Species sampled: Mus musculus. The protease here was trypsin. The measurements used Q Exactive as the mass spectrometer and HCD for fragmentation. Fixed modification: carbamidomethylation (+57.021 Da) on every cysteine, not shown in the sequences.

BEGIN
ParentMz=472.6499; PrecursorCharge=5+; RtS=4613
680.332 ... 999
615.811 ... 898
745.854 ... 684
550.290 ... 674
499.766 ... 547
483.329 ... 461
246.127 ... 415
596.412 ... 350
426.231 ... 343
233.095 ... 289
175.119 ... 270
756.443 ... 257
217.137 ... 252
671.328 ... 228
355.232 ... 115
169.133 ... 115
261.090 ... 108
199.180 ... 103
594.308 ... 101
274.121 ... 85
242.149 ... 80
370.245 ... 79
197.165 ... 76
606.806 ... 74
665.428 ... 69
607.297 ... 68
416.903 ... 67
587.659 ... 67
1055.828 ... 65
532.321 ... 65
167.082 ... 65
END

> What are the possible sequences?
* KIQLLCLMEMTFTRPANHR - very strong, 99%

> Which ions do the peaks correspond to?
175.119	y1
233.095	int MT
242.149	int IQ
246.127	int LC-CO
261.090	int ME
274.121	int LC
355.232	int IQL
370.245	b3
426.231	y7^2
483.329	b4
499.766	y8^2
550.290	y9^2
594.308	y5
596.412	b5
606.806	y10-H2O^2
607.297	y10-NH3^2
615.811	y10^2
671.328	y11-H2O^2
680.332	y11^2
745.854	y12^2
756.443	b6